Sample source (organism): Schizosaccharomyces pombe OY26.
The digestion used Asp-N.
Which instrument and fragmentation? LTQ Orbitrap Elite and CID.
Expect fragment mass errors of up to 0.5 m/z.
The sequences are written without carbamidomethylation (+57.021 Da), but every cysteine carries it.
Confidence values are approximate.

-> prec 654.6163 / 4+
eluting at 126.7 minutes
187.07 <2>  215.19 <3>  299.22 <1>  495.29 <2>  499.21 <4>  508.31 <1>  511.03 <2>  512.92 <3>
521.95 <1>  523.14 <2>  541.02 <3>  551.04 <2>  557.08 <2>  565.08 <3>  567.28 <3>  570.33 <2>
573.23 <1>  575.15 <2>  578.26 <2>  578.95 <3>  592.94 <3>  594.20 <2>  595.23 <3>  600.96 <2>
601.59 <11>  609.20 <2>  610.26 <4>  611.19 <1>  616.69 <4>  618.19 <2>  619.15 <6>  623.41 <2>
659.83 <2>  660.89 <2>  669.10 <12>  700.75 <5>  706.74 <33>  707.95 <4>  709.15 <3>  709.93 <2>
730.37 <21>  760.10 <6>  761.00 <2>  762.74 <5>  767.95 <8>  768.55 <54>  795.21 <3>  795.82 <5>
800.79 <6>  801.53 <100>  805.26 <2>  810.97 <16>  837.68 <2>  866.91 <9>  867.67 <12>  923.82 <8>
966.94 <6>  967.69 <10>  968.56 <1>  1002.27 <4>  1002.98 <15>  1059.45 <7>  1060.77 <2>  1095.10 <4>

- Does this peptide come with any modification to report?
  The answer is yes: oxidation on M18.

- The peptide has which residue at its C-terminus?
  It is arginine (R).

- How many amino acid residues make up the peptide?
  The peptide is 25 residues long.

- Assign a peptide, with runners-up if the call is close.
  1. DVVNALASILTTVDVDGM[+15.9949]KAVKALR - 0.99

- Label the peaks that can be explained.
  495.29 y(9)++, 760.10 y(14)++, 866.91 y(16)++, 923.82 y(17)++, 1002.98 y(19)++, 669.10 y(19)+++, 1059.45 y(20)++, 730.37 y(21)+++, 215.19 b(2)+, 499.21 b(5)+, 595.23 b(6)-NH3+, 187.07 a(2)+, 706.74 b(14)++ or y(20)+++, 768.55 y(22)+++ or y(7)-NH3+, 801.53 y(23)+++ or y(15)-H2O++

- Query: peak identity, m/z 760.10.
  The ion y(14)++ accounts for m/z 760.10: the last 14 residues (TVDVDGMKAVKALR), charge 2+.

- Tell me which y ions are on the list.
  y9, y14, y16, y17, y19, y20 and y21.

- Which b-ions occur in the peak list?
  b2 and b5.